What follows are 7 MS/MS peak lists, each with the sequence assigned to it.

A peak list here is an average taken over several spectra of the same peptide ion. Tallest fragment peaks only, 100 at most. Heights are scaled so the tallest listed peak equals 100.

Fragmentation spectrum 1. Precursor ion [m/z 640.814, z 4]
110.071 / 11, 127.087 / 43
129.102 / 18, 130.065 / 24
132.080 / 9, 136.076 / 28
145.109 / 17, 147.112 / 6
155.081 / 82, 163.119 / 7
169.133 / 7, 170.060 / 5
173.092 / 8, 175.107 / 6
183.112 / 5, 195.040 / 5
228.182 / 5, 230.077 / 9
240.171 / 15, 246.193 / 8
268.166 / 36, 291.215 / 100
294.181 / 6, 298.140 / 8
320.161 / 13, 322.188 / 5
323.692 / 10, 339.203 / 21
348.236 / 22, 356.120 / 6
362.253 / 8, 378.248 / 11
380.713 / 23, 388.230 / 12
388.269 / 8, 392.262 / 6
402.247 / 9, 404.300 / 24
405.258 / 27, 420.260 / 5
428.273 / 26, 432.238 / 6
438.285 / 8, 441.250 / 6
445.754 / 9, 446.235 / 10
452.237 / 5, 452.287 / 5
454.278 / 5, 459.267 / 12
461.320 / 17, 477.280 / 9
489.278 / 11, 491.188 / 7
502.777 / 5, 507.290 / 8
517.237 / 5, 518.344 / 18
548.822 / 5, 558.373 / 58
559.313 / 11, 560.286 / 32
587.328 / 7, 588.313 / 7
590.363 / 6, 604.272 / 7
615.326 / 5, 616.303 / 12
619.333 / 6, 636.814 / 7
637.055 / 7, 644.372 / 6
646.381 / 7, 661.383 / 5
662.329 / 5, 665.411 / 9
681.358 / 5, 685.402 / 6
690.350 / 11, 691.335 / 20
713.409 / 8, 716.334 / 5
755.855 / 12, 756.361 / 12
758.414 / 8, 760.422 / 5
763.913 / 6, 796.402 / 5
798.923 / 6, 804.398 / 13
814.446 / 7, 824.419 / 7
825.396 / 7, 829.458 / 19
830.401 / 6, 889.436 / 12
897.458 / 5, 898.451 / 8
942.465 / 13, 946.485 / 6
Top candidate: [iTRAQ4plex]-NK[iTRAQ4plex]DNMIDFDEFVNMMHK[iTRAQ4plex]
Estimated confidence: 99%
Molecular formula: C103[13C]9H174N27[15N]3O32S3
Calculated monoisotopic mass: 2559.2286 Da
Matched intensity: 26%
Ion assignments:
immonium H 110.071
whole tag 145.109
y1 291.215
b3++ 323.692
b4++ 380.713
y2 428.273
b5++ 446.235
y6++ 452.237
b6++ 502.777
y3 559.313
b7++ 560.286
b3 646.381
y4 690.350
b9++ 691.335
b10++ 755.855
b10++ iso1 756.361
b4 760.422
y5 804.398

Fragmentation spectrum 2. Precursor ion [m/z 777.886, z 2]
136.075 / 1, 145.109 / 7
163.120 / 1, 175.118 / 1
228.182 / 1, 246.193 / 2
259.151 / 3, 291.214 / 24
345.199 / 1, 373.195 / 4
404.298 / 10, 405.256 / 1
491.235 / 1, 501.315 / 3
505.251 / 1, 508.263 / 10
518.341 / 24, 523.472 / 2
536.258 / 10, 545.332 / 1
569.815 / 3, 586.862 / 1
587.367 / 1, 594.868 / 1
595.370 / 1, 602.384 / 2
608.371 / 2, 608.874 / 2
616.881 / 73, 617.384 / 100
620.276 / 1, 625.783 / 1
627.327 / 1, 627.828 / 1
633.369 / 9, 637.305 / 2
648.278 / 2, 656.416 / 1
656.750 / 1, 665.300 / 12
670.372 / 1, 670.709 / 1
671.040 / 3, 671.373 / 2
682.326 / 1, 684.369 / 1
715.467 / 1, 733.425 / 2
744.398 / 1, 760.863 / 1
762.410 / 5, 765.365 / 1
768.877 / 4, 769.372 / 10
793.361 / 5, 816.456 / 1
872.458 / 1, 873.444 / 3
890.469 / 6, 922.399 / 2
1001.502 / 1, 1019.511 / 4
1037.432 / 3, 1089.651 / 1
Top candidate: [iTRAQ4plex]-NNYEQEDNLK[iTRAQ4plex]
Estimated confidence: 99%
Molecular formula: C60[13C]6H103N17[15N]2O24
Calculated monoisotopic mass: 1553.7565 Da
Matched intensity: 43%
Ion assignments:
immonium Y 136.075
whole tag 145.109
b1 259.151
y1 291.214
a2 345.199
b2 373.195
y2 404.298
y3-NH3 501.315
a3 508.263
y3 518.341
b3 536.258
y4 633.369
a4 637.305
b4-NH3 648.278
b4 665.300
y5-H2O 744.398
y5 762.410
a5 765.365
prec-H2O++ 768.877
prec-NH3++ 769.372
b5 793.361
y6-H2O 872.458
y6-NH3 873.444
y6 890.469
b6 922.399
y7-H2O 1001.502
y7 1019.511
b7 1037.432

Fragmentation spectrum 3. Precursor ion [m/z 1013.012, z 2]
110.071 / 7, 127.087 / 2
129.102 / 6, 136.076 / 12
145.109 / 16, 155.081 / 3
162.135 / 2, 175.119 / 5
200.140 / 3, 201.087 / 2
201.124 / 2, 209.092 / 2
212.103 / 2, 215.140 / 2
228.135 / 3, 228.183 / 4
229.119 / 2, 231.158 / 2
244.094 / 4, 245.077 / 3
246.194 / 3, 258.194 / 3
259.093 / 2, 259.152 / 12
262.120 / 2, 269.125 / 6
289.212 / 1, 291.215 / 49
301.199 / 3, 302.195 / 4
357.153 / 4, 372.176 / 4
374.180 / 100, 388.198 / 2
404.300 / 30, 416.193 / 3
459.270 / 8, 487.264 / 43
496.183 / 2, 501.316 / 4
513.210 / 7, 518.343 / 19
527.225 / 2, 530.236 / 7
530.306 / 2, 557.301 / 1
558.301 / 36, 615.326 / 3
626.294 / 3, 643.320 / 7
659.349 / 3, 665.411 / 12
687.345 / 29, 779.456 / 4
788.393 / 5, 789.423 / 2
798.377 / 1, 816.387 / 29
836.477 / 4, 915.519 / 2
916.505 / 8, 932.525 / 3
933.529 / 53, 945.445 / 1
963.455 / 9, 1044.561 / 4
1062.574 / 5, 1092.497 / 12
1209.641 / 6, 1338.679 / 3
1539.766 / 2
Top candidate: [iTRAQ4plex]-NDIAEEFEPGNFNIK[iTRAQ4plex]
Estimated confidence: 99%
Molecular formula: C85[13C]6H137N21[15N]2O29
Calculated monoisotopic mass: 2024.0095 Da
Matched intensity: 86%
Ion assignments:
internal-PG-CO 127.087
whole tag 145.109
internal-PG 155.081
internal-NI-CO 200.140
internal-AE 201.087
internal-DI-CO 201.124
internal-NI 228.135
internal-DI 229.119
a1 231.158
internal-EE 259.093
b1 259.152
internal-NF 262.120
internal-PGN 269.125
y1 291.215
b2-NH3 357.153
b2 374.180
y2 404.300
internal-PGNF 416.193
a3 459.270
b3 487.264
y3-NH3 501.316
y3 518.343
internal-PGNFN 530.236
a4 530.306
b4 558.301
internal-PGNFNI 643.320
a5 659.349
y4 665.411
b5 687.345
y5 779.456
a6 788.393
b6-H2O 798.377
b6 816.387
y6 836.477
y7-NH3 916.505
y7 933.529
b7-H2O 945.445
b7 963.455
y8-H2O 1044.561
y8 1062.574
b8 1092.497
y9 1209.641
y10 1338.679

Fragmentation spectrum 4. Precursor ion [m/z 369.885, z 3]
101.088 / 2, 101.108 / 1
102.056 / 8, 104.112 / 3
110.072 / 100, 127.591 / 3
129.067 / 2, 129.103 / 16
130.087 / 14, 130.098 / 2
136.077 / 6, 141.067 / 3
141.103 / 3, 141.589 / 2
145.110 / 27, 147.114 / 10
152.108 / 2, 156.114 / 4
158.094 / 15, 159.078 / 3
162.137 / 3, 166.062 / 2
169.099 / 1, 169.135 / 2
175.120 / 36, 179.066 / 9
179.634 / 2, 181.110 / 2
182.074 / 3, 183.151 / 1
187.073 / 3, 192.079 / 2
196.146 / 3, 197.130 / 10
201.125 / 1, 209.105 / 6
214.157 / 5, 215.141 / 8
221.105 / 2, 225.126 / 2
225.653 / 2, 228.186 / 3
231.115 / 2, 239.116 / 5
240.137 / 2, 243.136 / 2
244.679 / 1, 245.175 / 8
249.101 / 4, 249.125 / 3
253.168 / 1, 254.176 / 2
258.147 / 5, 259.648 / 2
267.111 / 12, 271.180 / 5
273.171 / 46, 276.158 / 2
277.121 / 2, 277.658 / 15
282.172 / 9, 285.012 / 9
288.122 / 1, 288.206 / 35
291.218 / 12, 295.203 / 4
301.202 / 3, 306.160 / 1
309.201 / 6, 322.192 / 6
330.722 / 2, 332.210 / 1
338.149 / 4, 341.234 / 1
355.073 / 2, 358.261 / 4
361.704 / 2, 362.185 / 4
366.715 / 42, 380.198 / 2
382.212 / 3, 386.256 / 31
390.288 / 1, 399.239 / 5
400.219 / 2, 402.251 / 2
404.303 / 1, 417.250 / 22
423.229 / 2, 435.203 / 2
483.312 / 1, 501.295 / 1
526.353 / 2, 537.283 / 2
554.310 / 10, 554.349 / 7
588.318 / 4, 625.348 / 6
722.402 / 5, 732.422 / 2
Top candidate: [iTRAQ4plex]-QLPAHELR
Estimated confidence: 99%
Molecular formula: C46[13C]3H82N15[15N]O13
Calculated monoisotopic mass: 1106.6318 Da
Matched intensity: 63%
Ion assignments:
immonium E 102.056
immonium H 110.072
internal-PA-CO 141.103
whole tag 145.110
y1-NH3 158.094
internal-PA 169.099
y1 175.120
internal-AH-CO 181.110
internal-AH 209.105
internal-EL-CO 215.141
internal-EL-H2O 225.126
internal-HE-CO 239.116
internal-EL 243.136
a1 245.175
internal-HE-H2O 249.101
internal-HE 267.111
y2-NH3 271.180
b1 273.171
y4++ 277.658
y2 288.206
internal-PAH 306.160
internal-AHE 338.149
a2 358.261
y6++ 361.704
internal-HEL-H2O 362.185
internal-HEL 380.198
b2 386.256
y3-H2O 399.239
y3-NH3 400.219
y3 417.250
internal-PAHE 435.203
b3 483.312
a4 526.353
y4-NH3 537.283
y4 554.310
b4 554.349
y5 625.348
y6 722.402

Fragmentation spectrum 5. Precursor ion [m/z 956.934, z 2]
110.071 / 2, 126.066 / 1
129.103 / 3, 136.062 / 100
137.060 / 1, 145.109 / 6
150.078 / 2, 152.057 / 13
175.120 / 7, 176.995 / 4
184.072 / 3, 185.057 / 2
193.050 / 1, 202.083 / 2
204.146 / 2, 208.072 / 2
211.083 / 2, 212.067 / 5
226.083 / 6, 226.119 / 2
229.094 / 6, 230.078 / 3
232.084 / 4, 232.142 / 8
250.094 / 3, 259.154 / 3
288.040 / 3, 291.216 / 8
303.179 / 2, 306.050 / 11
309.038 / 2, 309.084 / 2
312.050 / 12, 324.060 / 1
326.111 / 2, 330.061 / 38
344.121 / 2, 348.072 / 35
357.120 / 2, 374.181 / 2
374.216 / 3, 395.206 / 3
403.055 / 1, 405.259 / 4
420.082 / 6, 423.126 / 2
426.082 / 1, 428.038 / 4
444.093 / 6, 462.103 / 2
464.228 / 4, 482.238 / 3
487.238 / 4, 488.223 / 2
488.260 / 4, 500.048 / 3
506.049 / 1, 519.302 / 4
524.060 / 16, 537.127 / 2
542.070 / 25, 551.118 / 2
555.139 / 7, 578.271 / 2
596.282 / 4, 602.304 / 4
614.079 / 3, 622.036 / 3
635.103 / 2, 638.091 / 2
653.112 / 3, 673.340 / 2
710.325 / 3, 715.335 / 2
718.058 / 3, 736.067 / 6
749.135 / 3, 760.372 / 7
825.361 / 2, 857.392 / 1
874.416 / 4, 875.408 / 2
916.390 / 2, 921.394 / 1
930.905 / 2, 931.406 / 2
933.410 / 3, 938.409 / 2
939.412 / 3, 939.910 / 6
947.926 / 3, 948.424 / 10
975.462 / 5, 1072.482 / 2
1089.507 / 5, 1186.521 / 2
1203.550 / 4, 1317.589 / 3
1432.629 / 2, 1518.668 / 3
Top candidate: [iTRAQ4plex]-SYSNNNNTNSANNAQR
Estimated confidence: 99%
Molecular formula: C71[13C]3H117N28[15N]O31
Calculated monoisotopic mass: 1911.8541 Da
Matched intensity: 20%
Ion assignments:
whole tag 145.109
y1 175.120
a1 204.146
b1 232.142
y2 303.179
y3 374.216
b2 395.206
b3-H2O 464.228
b3 482.238
y4 488.260
b4-H2O 578.271
b4 596.282
y5 602.304
y6 673.340
b5 710.325
y7 760.372
y8-NH3 857.392
y8 874.416
y8 iso1 875.408
b7 938.409
prec-H2O++ 947.926
prec-NH3++ 948.424
y9 975.462
y10-NH3 1072.482
y10 1089.507
y11-NH3 1186.521
y11 1203.550
y12 1317.589
y14 1518.668

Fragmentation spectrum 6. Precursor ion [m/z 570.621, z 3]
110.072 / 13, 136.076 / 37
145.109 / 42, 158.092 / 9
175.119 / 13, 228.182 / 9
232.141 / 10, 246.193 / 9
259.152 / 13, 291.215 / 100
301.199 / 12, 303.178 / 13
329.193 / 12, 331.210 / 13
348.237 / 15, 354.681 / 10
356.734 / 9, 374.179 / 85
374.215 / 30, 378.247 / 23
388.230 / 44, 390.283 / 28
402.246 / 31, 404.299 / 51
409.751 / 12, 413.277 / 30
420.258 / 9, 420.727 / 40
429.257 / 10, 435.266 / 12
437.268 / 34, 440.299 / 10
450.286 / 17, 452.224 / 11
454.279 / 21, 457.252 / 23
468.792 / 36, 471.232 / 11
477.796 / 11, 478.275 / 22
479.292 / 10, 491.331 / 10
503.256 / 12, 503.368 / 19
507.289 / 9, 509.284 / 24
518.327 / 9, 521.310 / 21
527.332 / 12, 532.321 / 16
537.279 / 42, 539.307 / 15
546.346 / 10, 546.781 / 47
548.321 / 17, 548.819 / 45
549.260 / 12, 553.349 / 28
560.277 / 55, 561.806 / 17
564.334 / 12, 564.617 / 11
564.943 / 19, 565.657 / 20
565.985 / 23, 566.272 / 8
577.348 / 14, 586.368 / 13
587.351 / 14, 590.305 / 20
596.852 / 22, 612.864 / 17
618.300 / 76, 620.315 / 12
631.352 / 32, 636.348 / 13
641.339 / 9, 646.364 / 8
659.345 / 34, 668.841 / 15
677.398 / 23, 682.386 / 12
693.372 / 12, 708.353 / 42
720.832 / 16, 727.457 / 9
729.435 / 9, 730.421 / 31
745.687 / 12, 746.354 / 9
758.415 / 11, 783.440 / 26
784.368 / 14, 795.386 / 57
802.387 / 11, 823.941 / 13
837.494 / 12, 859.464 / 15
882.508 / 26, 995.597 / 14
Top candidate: [iTRAQ4plex]-NDPFPSLSHNQGPR
Estimated confidence: 99%
Molecular formula: C71[13C]3H112N23[15N]O23
Calculated monoisotopic mass: 1708.8403 Da
Matched intensity: 27%
Ion assignments:
immonium H 110.072
whole tag 145.109
y1-NH3 158.092
y1 175.119
b1 259.152
y3 329.193
y6++ 354.681
b2 374.179
internal-LSHN 452.224
y4 457.252
b3 471.232
y10++ 546.781
prec-H2O+++ 564.617
prec-NH3+++ 564.943
a4 590.305
b4 618.300
y11++ 620.315
y12++ 668.841
y6 708.353
b6-H2O 784.368
y7 795.386
b6 802.387

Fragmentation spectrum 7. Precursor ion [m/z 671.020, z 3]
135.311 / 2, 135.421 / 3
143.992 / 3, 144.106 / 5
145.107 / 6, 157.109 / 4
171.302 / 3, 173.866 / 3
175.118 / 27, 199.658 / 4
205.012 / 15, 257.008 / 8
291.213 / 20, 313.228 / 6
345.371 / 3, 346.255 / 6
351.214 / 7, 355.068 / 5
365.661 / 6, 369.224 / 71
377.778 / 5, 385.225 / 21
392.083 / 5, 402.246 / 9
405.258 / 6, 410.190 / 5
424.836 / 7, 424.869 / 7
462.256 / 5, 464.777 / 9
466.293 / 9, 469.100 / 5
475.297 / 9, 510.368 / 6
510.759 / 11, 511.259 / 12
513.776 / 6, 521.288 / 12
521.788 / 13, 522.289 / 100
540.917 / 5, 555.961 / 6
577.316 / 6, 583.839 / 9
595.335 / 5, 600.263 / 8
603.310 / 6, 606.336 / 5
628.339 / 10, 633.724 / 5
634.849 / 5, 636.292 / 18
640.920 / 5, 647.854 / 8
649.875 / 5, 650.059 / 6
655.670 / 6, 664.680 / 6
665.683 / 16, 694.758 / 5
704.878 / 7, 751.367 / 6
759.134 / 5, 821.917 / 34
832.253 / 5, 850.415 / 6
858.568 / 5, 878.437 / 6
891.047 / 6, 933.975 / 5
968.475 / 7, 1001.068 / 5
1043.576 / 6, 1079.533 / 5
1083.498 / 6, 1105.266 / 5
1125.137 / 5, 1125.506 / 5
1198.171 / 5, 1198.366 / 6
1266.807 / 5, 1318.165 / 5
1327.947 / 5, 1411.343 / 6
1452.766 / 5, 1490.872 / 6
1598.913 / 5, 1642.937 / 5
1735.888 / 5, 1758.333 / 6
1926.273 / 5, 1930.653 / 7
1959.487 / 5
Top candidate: [iTRAQ4plex]-RPK[iTRAQ4plex]EEDPATGTGDPPR
Estimated confidence: 90%
Molecular formula: C79[13C]6H139N25[15N]2O29
Calculated monoisotopic mass: 2010.0374 Da
Matched intensity: 38%
Ion assignments:
whole tag 145.107
y1-H2O 157.109
y1 175.118
y3-H2O 351.214
y3 369.224
b5++ 464.777
b6-NH3++ 513.776
b6++ 522.289
b8++ 606.336
internal-PK[iTRAQ4plex]EE 628.339
b9-H2O++ 647.854
b13++ 821.917
y10 968.475
b6 1043.576
y11 1083.498
b11-H2O 1452.766

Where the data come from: The biological source of the sample is Plasmodium falciparum. Spectra were acquired by HCD fragmentation.